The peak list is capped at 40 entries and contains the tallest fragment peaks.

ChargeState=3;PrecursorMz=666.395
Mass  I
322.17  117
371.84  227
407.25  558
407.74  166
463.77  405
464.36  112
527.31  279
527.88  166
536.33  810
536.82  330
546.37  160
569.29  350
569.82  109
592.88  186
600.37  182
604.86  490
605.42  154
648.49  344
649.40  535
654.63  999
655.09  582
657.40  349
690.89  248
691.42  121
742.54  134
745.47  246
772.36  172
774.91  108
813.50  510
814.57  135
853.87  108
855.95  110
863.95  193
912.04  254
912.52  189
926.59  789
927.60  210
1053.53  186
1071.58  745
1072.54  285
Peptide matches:
  [TMTpro]-GIAPVALPTQGTDALIR [fairly high]
Modifications: a TMTpro tag on the N-terminus | Monoisotopic mass: 1996.1642 Da | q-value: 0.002 | Protein match: Secreted trypsin-like serine protease (KY5_4673c, A0A291QDB6) | Protein's organism: Streptomyces formicae
Fragment annotation: 745.47 [y7], 1071.58 [y10], 536.33 [y10^2], 592.88 [y11^2], 546.37 [b3], 742.54 [b5], 371.84 [b5^2], 813.50 [b6], 926.59 [b7], 855.95 [b15^2], 912.04 [b16^2], 527.31 [y10-H2O^2], 814.57 [b6 13C], 927.60 [b7 13C], 1072.54 [y10 13C]

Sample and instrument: Organism of origin: Streptomyces formicae. Protease for the digest: trypsin. How were the spectra acquired? On Orbitrap Eclipse, using CID. Fragment masses are of low resolution, good to about 0.5 m/z.